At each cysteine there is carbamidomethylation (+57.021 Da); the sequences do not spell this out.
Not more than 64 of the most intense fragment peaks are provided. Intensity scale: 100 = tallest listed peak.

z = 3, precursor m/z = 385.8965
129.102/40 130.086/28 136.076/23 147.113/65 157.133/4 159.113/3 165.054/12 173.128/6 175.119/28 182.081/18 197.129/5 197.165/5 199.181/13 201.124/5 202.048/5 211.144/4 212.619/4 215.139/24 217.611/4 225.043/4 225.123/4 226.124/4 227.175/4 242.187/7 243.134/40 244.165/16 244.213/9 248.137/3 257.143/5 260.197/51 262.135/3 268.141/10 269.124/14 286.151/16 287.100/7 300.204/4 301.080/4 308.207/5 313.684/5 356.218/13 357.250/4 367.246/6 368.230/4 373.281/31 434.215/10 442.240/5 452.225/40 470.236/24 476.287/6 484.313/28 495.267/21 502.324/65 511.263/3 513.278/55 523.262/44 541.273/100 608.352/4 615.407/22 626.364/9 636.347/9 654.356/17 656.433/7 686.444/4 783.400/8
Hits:
  ERPSALELLK (confident, 99%)
Formula: C51H90N14O16; Calculated monoisotopic mass: 1154.6659 Da; Precursor error: +1.5 ppm; Intensity explained: 76%; Bond coverage: 7 of 9; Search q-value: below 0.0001; Source protein: non-specific serine/threonine protein kinase (EHI_156670, C4MB14); Location: 263-272; Observed mass: 1154.668 Da; Residues whose order the peaks leave open: E1-R2, P3-S4
Assigned peaks: 129.102 (y1-H2O), 130.086 (y1-NH3), 147.113 (y1), 199.181 (int(LL-CO)), 215.139 (int(LE-CO)), 225.123 (int(LE-H2O)), 227.175 (int(LL)), 242.187 (y2-H2O), 243.134 (int(LE)), 260.197 (y2), 262.135 (b5-H2O++), 268.141 (b2-H2O), 269.124 (b2-NH3), 286.151 (b2), 308.207 (y5++), 356.218 (int(LEL)), 373.281 (y3), 442.240 (a4), 452.225 (b4-H2O), 470.236 (b4), 484.313 (y4-H2O), 502.324 (y4), 513.278 (a5), 523.262 (b5-H2O), 541.273 (b5), 615.407 (y5), 626.364 (a6), 636.347 (b6-H2O), 654.356 (b6), 686.444 (y6), 783.400 (b7)

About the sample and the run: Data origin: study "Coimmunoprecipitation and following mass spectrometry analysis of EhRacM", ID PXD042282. The sample material stems from Entamoeba histolytica HM-1:IMSS. Digested with trypsin. Run on Orbitrap Fusion Lumos.